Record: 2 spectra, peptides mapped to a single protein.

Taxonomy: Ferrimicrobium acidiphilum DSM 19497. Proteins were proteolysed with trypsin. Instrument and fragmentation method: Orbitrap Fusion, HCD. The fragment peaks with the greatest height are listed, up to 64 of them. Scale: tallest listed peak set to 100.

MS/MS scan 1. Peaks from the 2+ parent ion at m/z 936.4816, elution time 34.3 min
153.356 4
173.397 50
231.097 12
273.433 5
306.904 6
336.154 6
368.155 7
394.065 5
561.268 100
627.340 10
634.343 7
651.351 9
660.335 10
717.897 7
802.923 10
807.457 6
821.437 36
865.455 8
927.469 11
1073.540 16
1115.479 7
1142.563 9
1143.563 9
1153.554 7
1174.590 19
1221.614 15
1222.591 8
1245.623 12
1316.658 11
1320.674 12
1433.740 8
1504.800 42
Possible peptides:
#1 ALEELAATHAVDVLAHPD | 99%
Annotation:
m/z 231.097: y2+
m/z 368.155: y3+
m/z 651.351: y6+
m/z 865.455: y8+
m/z 1073.540: y10+
m/z 1174.590: y11+
m/z 1245.623: y12+
m/z 1316.658: y13+
m/z 627.340: b6+
m/z 1221.614: b12+
m/z 1320.674: b13+
m/z 1433.740: b14+
m/z 1504.800: b15+
m/z 821.437: b16++
m/z 927.469: prec-H2O++

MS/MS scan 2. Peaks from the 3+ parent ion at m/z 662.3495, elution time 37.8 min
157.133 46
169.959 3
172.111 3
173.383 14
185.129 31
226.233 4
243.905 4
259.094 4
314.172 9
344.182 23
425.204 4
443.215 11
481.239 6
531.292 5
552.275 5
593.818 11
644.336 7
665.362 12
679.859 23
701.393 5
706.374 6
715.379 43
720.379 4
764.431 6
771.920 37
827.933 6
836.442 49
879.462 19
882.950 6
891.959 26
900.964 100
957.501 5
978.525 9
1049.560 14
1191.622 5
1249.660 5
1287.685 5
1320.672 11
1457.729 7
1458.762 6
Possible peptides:
#1 ALEELAATHAVDVLAHPDL | 99%
Annotation:
m/z 344.182: y3+
m/z 481.239: y4+
m/z 552.275: y5+
m/z 665.362: y6+
m/z 764.431: y7+
m/z 879.462: y8+
m/z 978.525: y9+
m/z 1049.560: y10+
m/z 593.818: y11++
m/z 1287.685: y12+
m/z 644.336: y12++
m/z 679.859: y13++
m/z 715.379: y14++
m/z 771.920: y15++
m/z 836.442: y16++
m/z 900.964: y17++
m/z 957.501: y18++
m/z 185.129: b2+
m/z 314.172: b3+
m/z 443.215: b4+
m/z 1320.672: b13+
m/z 706.374: y14-H2O++
m/z 891.959: y17-H2O++
m/z 425.204: b4-H2O+
m/z 157.133: a2+
m/z 259.094: int. EE

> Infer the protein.
Histidinol-phosphatase (FEAC_18500, A0A0D8FTC4).

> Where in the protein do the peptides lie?
ALEELAATHAVDVLAHPD (168-185), ALEELAATHAVDVLAHPDL (168-186).

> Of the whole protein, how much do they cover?
19/290 residues (7%).